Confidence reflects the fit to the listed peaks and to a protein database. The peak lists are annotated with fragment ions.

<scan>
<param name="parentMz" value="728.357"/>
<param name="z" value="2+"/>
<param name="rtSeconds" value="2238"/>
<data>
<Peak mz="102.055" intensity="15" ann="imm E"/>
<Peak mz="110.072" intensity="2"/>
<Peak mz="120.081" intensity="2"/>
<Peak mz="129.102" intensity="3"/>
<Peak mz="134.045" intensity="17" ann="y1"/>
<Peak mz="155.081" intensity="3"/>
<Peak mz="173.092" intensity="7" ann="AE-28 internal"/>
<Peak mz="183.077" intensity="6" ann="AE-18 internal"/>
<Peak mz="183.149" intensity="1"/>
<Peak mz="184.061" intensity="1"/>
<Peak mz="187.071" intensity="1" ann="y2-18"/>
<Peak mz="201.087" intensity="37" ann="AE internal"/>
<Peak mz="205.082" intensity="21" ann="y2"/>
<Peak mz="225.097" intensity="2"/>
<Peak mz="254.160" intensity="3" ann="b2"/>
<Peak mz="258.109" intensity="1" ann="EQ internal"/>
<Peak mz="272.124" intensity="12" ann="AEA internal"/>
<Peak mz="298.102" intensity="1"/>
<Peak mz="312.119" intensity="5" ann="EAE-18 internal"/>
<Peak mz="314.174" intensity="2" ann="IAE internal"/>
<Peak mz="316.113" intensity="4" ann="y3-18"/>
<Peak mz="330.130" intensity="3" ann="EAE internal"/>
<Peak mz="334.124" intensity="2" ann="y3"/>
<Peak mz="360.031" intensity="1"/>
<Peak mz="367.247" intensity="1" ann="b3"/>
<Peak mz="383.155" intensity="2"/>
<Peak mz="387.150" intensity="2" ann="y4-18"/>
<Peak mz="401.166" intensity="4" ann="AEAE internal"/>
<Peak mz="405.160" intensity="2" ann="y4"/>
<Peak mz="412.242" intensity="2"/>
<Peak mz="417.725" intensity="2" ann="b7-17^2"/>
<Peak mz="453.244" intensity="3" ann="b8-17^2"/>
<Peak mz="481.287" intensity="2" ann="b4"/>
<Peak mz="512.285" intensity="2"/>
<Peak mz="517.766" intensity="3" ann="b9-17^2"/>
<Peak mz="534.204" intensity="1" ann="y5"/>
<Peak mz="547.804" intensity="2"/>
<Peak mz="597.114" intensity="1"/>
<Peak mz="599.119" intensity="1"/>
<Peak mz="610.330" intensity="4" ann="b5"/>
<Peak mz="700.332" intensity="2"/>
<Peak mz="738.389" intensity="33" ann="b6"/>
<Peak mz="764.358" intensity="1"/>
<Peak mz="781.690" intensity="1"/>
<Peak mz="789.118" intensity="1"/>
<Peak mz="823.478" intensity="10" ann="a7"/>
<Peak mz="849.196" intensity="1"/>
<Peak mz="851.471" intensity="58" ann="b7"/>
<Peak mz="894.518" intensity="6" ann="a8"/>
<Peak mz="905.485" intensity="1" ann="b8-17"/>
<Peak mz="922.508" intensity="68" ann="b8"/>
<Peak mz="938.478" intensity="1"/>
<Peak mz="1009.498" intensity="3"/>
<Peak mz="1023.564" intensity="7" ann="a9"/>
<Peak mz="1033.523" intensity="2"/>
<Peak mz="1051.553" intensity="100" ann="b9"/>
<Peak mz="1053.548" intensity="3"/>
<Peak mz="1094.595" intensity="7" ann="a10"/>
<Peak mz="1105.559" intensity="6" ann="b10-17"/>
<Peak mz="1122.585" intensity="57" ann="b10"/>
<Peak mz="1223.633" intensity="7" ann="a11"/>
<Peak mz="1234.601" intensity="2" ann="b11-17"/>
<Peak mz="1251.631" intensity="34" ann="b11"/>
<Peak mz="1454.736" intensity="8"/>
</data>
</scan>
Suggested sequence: RPLNEQIAEAEAD
Est. probability: 99%
PTMs: none; Cleavages seen: 11 of 12; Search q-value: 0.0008; Protein match: Secretogranin-3 (Scg3, P47867); Position in protein: 43-55; Species: Mus musculus; Order not fixed by the main ion series: R1-P2

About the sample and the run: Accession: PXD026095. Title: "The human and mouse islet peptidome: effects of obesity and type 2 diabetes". Species in the dataset: Homo sapiens and Mus musculus. Sample preparation did not include digestion with a protease. Instrument = Q Exactive.